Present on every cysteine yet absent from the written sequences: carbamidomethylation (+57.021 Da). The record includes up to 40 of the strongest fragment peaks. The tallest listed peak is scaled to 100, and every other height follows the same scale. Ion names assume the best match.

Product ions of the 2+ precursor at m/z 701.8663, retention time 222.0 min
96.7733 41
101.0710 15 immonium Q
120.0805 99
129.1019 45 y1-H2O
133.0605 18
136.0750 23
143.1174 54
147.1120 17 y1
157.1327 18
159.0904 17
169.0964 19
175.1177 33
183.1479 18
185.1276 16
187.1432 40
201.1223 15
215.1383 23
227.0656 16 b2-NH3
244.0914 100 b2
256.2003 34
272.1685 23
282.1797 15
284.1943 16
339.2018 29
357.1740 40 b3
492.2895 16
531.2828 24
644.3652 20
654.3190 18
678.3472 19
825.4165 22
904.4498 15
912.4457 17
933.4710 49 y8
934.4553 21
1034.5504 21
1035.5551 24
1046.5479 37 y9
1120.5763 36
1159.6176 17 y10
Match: DQLLDAMVQELK
Probability correct: 90%
Other possibilities: none close
Mods: none
Molecular formula: C60H103N15O21S
Matched intensity: 29%
Observed mass: 1401.718 Da

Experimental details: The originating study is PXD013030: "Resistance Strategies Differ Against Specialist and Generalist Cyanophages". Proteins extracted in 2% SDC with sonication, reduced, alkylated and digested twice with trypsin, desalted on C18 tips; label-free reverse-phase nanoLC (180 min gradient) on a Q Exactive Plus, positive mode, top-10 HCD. The sample: organism: Synechococcus; treatment: cyanophage infection. For digestion, trypsin was used. Note that fragmentation was by HCD.